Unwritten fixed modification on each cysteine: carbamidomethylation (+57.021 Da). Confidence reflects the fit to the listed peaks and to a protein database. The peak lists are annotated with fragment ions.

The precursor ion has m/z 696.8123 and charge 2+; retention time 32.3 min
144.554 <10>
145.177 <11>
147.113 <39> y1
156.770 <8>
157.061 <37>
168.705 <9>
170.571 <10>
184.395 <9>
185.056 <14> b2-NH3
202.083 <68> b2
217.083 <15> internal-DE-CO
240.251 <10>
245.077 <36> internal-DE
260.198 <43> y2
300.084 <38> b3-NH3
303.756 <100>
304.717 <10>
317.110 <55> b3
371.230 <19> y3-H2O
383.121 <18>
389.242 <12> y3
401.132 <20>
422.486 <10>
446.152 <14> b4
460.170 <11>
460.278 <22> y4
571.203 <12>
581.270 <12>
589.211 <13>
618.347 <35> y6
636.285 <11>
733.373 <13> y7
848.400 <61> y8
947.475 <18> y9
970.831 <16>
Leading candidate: SNDEVDDSAAELK (confidence 99%)
Mods: none; Explained intensity: 60%; Bond coverage: 10 of 12; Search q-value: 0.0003; Observed mass: 1391.610 Da

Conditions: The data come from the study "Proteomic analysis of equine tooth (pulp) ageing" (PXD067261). The sample was taken from Equus caballus. The sample: material: dental pulp of cheek tooth; extract: guanidine hydrochloride extract. The proteins had been digested by trypsin. Spectra from Q Exactive HF.